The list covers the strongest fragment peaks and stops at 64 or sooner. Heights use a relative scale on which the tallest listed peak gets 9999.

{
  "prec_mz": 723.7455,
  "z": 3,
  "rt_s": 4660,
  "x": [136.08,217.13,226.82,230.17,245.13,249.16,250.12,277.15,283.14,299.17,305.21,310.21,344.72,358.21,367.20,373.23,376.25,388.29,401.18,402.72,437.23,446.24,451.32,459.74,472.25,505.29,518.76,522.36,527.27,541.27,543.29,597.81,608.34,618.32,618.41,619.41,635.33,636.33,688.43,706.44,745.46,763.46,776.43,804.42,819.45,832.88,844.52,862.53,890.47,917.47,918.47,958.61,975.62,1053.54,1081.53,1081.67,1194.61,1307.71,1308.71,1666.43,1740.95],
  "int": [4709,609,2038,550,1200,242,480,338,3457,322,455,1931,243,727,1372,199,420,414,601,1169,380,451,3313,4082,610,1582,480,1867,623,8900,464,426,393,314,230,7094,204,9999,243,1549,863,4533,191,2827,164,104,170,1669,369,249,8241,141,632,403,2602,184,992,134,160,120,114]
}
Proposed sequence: [TMTpro]-AEMPANYLIVGSPAK[TMTpro]
Estimated probability: 0.99
Molecular formula: C86[13C]14H163N19[15N]4O27S
Calculated monoisotopic mass: 2168.2161 Da
Precursor mass error: -0.6 ppm
Backbone bonds with an ion: 13 of 14
Precursor neutral mass: 2168.215 Da
Ions assigned: 636.33 (b3), 918.47 (b6), 619.41 (y3), 136.08 (Imm-Y), 763.46 (y5), 283.14 (int PAN), 451.32 (y1), 804.42 (b5), 1081.53 (b7), 310.21 (y3++), 522.36 (y2), 862.53 (y6), 505.29 (b2), 706.44 (y4), 1194.61 (b8), 745.46 (y5-H2O), 975.62 (y7), 305.21 (whole tag), 376.25 (b1), 1053.54 (a7), 608.34 (a3), 890.47 (a6), 277.15 (int YL), 618.32 (b3-H2O), 344.72 (y4-H2O++), 688.43 (y4-H2O), 249.16 (int YL-CO), 373.23 (y5-H2O++), 776.43 (a5), 844.52 (y6-H2O), 1308.71 (b9 iso1), 1307.71 (b9)

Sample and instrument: Protease for the digest: trypsin. Data acquired on Orbitrap Fusion Lumos.